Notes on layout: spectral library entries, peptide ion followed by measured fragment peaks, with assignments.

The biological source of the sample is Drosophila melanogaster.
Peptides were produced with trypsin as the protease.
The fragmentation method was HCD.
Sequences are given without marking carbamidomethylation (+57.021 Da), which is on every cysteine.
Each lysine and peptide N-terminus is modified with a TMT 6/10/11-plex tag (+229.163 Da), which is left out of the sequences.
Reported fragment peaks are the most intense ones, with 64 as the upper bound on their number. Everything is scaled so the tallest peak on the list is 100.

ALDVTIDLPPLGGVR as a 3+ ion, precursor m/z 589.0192
m=115.087;h=4
m=147.113;h=3
m=158.093;h=6 [y1-NH3]
m=159.092;h=7
m=167.118;h=4 [int. PP-CO]
m=175.119;h=19 [y1]
m=183.149;h=20 [int. LP-CO]
m=186.088;h=11
m=187.144;h=16 [int. TI-CO]
m=195.113;h=5 [int. PP]
m=201.124;h=7 [int. VT]
m=211.144;h=9 [int. LP]
m=215.139;h=6 [int. TI]
m=229.119;h=10 [int. LD]
m=230.170;h=18 [tag ion]
m=257.125;h=8
m=268.166;h=4 [int. PLG]
m=273.212;h=7 [a1]
m=299.687;h=8 [y6++]
m=300.189;h=10
m=301.207;h=19 [b1]
m=308.197;h=4 [int. LPP]
m=325.188;h=8 [int. PLGG]
m=330.166;h=6 [int. TID]
m=333.193;h=4
m=334.196;h=4
m=348.214;h=10 [y7++]
m=348.716;h=13
m=356.718;h=4
m=365.220;h=5 [int. PPLG]
m=371.204;h=7 [y4-NH3]
m=386.297;h=4 [a2]
m=388.231;h=17 [y4]
m=396.261;h=4
m=414.292;h=14 [b2]
m=424.257;h=3 [int. PLGGV]
m=493.314;h=5
m=501.315;h=13 [y5]
m=529.320;h=100 [b3]
m=538.335;h=4
m=581.338;h=6 [y6-NH3]
m=598.368;h=42 [y6]
m=628.388;h=34 [b4]
m=629.391;h=35
m=635.388;h=5
m=636.391;h=6
m=678.394;h=8 [y7-NH3]
m=679.396;h=13
m=685.407;h=5
m=686.410;h=7
m=695.421;h=49 [y7]
m=696.424;h=74
m=702.444;h=3
m=711.425;h=24 [b5-H2O]
m=712.428;h=26
m=729.436;h=25 [b5]
m=730.439;h=34
m=808.505;h=8 [y8]
m=809.508;h=12
m=923.531;h=5 [y9]
m=924.535;h=8
m=957.547;h=15 [b7]
m=958.551;h=31
m=959.553;h=32
ID confidence: high, 99%

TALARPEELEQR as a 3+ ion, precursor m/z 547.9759
m=110.072;h=35
m=112.087;h=36 [imm. R-NH3]
m=115.087;h=35
m=116.071;h=21
m=120.081;h=57
m=136.076;h=86
m=141.103;h=10
m=147.113;h=43
m=158.093;h=33 [y1-NH3]
m=159.077;h=11
m=167.093;h=11
m=175.119;h=100 [y1]
m=186.088;h=12
m=199.108;h=15
m=226.119;h=10
m=227.103;h=22
m=230.170;h=84 [tag ion]
m=244.166;h=10
m=246.156;h=18
m=248.181;h=10
m=269.125;h=10
m=286.151;h=17 [y2-NH3]
m=301.208;h=12
m=303.178;h=65 [y2]
m=331.219;h=18 [b1]
m=356.146;h=14 [int. PEE]
m=371.743;h=14 [b5++]
m=376.277;h=35
m=402.256;h=36 [b2]
m=414.293;h=12
m=473.330;h=17
m=484.792;h=18 [b7++]
m=487.309;h=24
m=515.341;h=55 [b3]
m=535.315;h=28
m=541.310;h=12
m=545.306;h=19 [y4]
m=559.329;h=12
m=560.280;h=40
m=586.378;h=30 [b4]
m=591.858;h=17
m=603.406;h=15
m=605.855;h=18 [b9++]
m=630.367;h=13
m=643.399;h=27
m=656.385;h=22
m=659.349;h=17
m=669.369;h=12
m=670.376;h=40 [b10++]
m=674.348;h=26 [y5]
m=693.362;h=11
m=701.406;h=16
m=725.457;h=22 [b5-NH3]
m=742.398;h=27
m=744.402;h=17
m=763.394;h=11
m=764.397;h=19
m=803.391;h=19 [y6]
m=822.412;h=11
m=900.444;h=77 [y7]
m=936.511;h=15
m=937.513;h=23
m=939.519;h=28
m=940.520;h=34
ID confidence: high, 99%

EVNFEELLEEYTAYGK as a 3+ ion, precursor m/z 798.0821
m=102.055;h=19 [imm. E]
m=106.104;h=8
m=106.106;h=11
m=107.072;h=7
m=112.376;h=6
m=116.044;h=6
m=119.050;h=6
m=119.670;h=7
m=120.081;h=34 [imm. F]
m=120.116;h=8
m=120.382;h=7
m=120.725;h=10
m=125.327;h=6
m=134.037;h=7
m=136.076;h=32 [imm. Y]
m=138.114;h=7
m=138.589;h=12
m=142.880;h=7
m=149.658;h=7
m=150.735;h=8
m=158.961;h=6
m=160.729;h=8
m=173.845;h=7
m=181.032;h=7
m=182.081;h=7
m=188.160;h=10
m=213.088;h=10
m=215.139;h=22 [int. EL-CO]
m=222.850;h=7
m=224.492;h=7
m=229.943;h=7
m=230.170;h=42 [tag ion]
m=243.135;h=8 [int. EL]
m=247.107;h=10
m=259.092;h=16 [int. EE]
m=271.634;h=11
m=295.841;h=8
m=317.805;h=7
m=359.213;h=26 [b1]
m=376.275;h=18 [y1]
m=378.304;h=7
m=433.297;h=38 [y2]
m=442.910;h=7
m=458.281;h=22 [b2]
m=479.254;h=8
m=572.324;h=44 [b3]
m=596.361;h=28 [y3]
m=667.398;h=22 [y4]
m=675.574;h=8
m=691.397;h=13 [a4]
m=719.393;h=33 [b4]
m=719.428;h=8
m=820.440;h=14 [a5]
m=845.309;h=7
m=848.436;h=41 [b5]
m=882.018;h=9
m=949.485;h=11 [a6]
m=977.479;h=100 [b6]
m=1047.034;h=9
m=1065.996;h=9
m=1090.561;h=18 [b7]
m=1748.409;h=8
m=2314.262;h=9
m=2314.490;h=24
ID confidence: high, 99%

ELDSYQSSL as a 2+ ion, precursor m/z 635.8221
m=110.072;h=10
m=119.049;h=3
m=120.081;h=6
m=132.102;h=18 [y1]
m=136.076;h=100 [imm. Y]
m=147.077;h=12 [int. SS-CO]
m=147.113;h=2
m=153.066;h=4
m=155.082;h=2
m=157.061;h=3 [int. SS-H2O]
m=158.093;h=2
m=169.134;h=3
m=171.077;h=2
m=173.129;h=9
m=175.072;h=11 [int. SS]
m=175.119;h=7
m=180.077;h=3
m=181.061;h=7
m=181.097;h=3
m=183.113;h=2
m=185.056;h=2
m=188.103;h=2 [int. QS-CO]
m=197.129;h=2
m=198.088;h=8 [int. QS-H2O]
m=199.072;h=4
m=201.124;h=7 [y2-H2O]
m=216.098;h=3 [int. QS]
m=219.098;h=2
m=219.134;h=18 [y2]
m=223.108;h=4
m=226.083;h=2
m=230.170;h=16 [tag ion]
m=240.098;h=2
m=248.181;h=3
m=249.053;h=2
m=270.145;h=3
m=288.156;h=3 [y3-H2O]
m=292.129;h=2 [int. YQ]
m=331.219;h=6 [a1]
m=337.190;h=2
m=343.255;h=2
m=359.213;h=16 [b1]
m=376.276;h=3
m=396.211;h=2
m=416.215;h=2 [y4-H2O]
m=444.303;h=4 [a2]
m=472.298;h=11 [b2]
m=489.325;h=3
m=515.341;h=2
m=587.325;h=74 [b3]
m=646.363;h=11 [a4]
m=656.347;h=25 [b4-H2O]
m=674.358;h=87 [b4]
m=706.398;h=4
m=786.459;h=5
m=791.415;h=6
m=809.426;h=28 [a5]
m=819.411;h=7 [b5-H2O]
m=837.421;h=24 [b5]
m=854.449;h=7
m=937.486;h=4 [a6]
m=965.479;h=7 [b6]
m=1025.508;h=5
m=1034.501;h=2 [b7-H2O]
ID confidence: high, 99%

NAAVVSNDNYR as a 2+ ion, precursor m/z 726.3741
m=110.072;h=100
m=112.087;h=12 [imm. R-NH3]
m=115.087;h=10
m=116.071;h=8
m=120.081;h=26
m=136.076;h=39 [imm. Y]
m=147.113;h=21
m=158.093;h=19 [y1-NH3]
m=173.150;h=11
m=175.119;h=69 [y1]
m=187.072;h=9
m=188.160;h=9
m=225.099;h=9
m=230.170;h=97 [tag ion]
m=235.083;h=9
m=235.145;h=9
m=250.119;h=9
m=253.094;h=39
m=258.146;h=14
m=273.135;h=13
m=276.167;h=17
m=289.162;h=12
m=301.130;h=9
m=305.136;h=10
m=306.121;h=12
m=316.219;h=10 [a1]
m=323.147;h=21
m=330.235;h=10
m=344.214;h=37 [b1]
m=358.230;h=30
m=376.276;h=18
m=387.256;h=13 [a2]
m=400.162;h=11
m=415.251;h=24 [b2]
m=416.235;h=10
m=422.230;h=16
m=429.303;h=13
m=435.200;h=12 [y3-NH3]
m=452.226;h=46 [y3]
m=457.299;h=31
m=486.289;h=45 [b3]
m=529.319;h=20
m=530.307;h=14
m=585.357;h=51 [b4]
m=625.311;h=10
m=628.389;h=24
m=655.398;h=9
m=684.425;h=22 [b5]
m=717.864;h=11 [precursor-NH3++]
m=729.437;h=10
m=802.454;h=13
m=843.458;h=14
m=867.399;h=11 [y7]
m=957.531;h=13
m=966.466;h=11 [y8]
m=1000.525;h=9 [b8]
m=1018.528;h=26
m=1037.503;h=9 [y9]
m=1108.537;h=12 [y10]
m=1222.582;h=14
m=1293.616;h=12
m=1294.622;h=19
m=1296.632;h=24
m=1297.626;h=36
ID confidence: high, 99%